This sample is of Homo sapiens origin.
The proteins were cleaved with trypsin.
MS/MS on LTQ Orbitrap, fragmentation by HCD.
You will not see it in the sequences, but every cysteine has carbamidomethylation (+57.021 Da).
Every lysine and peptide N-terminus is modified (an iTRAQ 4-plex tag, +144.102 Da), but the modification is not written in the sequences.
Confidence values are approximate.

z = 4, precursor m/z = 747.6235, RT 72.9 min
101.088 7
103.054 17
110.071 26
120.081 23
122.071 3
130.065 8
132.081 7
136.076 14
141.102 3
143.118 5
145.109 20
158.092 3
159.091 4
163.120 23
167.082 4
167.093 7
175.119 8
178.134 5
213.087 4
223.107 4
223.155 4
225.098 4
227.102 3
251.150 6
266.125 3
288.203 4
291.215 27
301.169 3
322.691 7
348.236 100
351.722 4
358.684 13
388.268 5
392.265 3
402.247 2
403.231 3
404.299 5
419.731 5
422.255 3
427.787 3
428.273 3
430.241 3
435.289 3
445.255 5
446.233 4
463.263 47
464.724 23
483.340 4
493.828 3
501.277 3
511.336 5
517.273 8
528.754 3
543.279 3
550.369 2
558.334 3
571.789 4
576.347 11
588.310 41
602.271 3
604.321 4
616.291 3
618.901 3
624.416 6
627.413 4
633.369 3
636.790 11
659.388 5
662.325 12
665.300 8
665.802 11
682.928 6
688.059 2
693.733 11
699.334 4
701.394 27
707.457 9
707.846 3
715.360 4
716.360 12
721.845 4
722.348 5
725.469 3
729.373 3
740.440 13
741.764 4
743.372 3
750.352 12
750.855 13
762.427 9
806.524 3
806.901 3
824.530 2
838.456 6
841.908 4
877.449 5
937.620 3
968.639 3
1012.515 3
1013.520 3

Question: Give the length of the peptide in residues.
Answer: 25 residues in total.

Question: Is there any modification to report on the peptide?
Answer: No modification to report.

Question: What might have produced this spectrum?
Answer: NWRDPDQTDGLGLSYLSSHIANVER (99%)

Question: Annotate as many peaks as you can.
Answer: {"H immonium": 110.071, "Y immonium": 136.076, "intact tag": 145.109, "y1-17": 158.092, "W immonium": 159.091, "y1": 175.119, "b3^2+": 301.169, "b4^2+": 358.684, "y3": 403.231, "y7^2+": 419.731, "b6^2+": 464.724, "y4": 517.273, "b7^2+": 528.754, "y5": 588.310, "b9^2+": 636.790, "b10^2+": 665.300, "b10^2+ M+1": 665.802, "b4-17": 699.334, "y6": 701.394, "b4": 716.360, "b11^2+": 721.845, "b11^2+ M+1": 722.348, "precursor-17^4+": 743.372, "b12^2+": 750.352, "b12^2+ M+1": 750.855, "b13^2+": 806.901, "y7": 838.456, "y9": 1012.515, "y9 M+1": 1013.520}

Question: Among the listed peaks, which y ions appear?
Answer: y1, y3, y4, y5, y6, y7 and y9.